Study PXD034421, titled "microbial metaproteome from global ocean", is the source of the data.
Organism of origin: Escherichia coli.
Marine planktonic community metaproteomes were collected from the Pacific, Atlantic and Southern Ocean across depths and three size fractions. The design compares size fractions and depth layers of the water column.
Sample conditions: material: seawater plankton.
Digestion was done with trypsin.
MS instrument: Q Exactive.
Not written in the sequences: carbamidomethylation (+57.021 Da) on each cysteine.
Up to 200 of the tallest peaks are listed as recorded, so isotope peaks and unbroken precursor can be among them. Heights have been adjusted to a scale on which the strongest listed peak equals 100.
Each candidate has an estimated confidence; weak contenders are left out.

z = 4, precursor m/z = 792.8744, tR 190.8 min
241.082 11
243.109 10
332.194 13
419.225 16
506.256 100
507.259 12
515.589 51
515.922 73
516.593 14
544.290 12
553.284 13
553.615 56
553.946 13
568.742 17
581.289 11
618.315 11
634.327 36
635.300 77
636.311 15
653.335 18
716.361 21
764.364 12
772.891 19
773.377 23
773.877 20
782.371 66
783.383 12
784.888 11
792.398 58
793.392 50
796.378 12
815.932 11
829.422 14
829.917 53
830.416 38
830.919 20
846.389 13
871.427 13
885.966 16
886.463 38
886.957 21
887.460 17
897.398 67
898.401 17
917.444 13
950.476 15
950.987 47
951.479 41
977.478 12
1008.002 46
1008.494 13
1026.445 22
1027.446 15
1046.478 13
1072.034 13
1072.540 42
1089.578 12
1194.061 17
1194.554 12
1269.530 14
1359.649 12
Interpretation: MRLEKEIETYHN(deam)LLEGGQEDFESSGAGK [65%]
Neutral mass: 3167.468 Da
Explained peaks:
GGQ internal 243.109
y4 332.194
y5 419.225
y6 506.256
y6 iso1 507.259
b12 3+ 515.922
b13 3+ 553.615
b13 3+ iso1 553.946
y11-H2O 2+ 568.742
b15 3+ 634.327
y7 635.300
b16 3+ 653.335
y8-H2O 764.364
b12 2+ 773.377
b12 2+ iso1 773.877
y8 782.371
b20 3+ 796.378
b13 2+ 829.917
b13 2+ iso1 830.416
b13 2+ iso2 830.919
b14 2+ 886.463
b14 2+ iso1 886.957
b14 2+ iso2 887.460
y9 897.398
y9 iso1 898.401
b23 3+ 917.444
b15 2+ 950.987
b17 2+ 1008.002
y10 1026.445
y10 iso1 1027.446
b18 2+ 1072.034
b20 2+ 1194.061
b20 2+ iso1 1194.554